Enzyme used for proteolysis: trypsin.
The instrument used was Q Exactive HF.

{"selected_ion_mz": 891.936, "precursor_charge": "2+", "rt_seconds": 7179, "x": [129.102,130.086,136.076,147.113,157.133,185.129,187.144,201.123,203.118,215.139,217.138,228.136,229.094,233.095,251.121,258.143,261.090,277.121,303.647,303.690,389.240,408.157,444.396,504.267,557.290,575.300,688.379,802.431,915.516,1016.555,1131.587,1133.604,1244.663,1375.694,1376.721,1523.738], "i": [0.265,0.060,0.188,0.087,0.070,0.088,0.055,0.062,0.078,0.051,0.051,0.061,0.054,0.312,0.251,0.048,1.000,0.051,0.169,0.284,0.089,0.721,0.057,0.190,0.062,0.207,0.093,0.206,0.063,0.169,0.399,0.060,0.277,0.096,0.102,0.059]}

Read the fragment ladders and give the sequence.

Precursor at m/z 891.936 and 2+, hence neutral mass 1781.857 Da.

From a start of water plus a proton (19.018), the y ions read from the C-terminal end:
y1 147.113: +128.095 = K
y3 389.240: +242.127 = possibly E + L/I, or K + N
y4 504.267: +115.027 = D
y5 575.300: +71.033 = A
y6 688.379: +113.079 = L/I
y7 802.431: +114.052 = N
y8 915.516: +113.085 = L/I
y9 1016.555: +101.039 = T
y10 1131.587: +115.032 = D
y11 1244.663: +113.076 = L/I
y12 1375.694: +131.031 = M
Last y -> MH+ (whole peptide): 407.17 = a gap of unknown composition

With a proton (1.007) as the starting point, the b ladder from the N-terminus reads:
b2 261.090: +260.083 = possibly E + M
b3 408.157: +147.067 = F

Reading, N- to C-terminus: (260.083 Da)FMLDTLNLAD(242.127 Da)K (unresolved stretches are given as masses). Mass does not tell L from I, so L stands for either.

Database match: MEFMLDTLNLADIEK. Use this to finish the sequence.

260.083 = ME (calculated 260.083)
242.127 = IE (calculated 242.127)
The peptide's calculated mass is 1781.858 Da.

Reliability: 0.99
Fragment matches:
mz,ion
129.102,y1-H2O
130.086,y1-NH3
147.113,y1
157.133,int(LA-CO)
185.129,int(LA)
187.144,int(TL-CO)
215.139,int(TL)
228.136,int(LN)
233.095,a2
258.143,y2-H2O
261.090,b2
389.240,y3
408.157,b3
504.267,y4
557.290,y5-H2O
575.300,y5
688.379,y6
802.431,y7
915.516,y8
1016.555,y9
1131.587,y10
1244.663,y11
1375.694,y12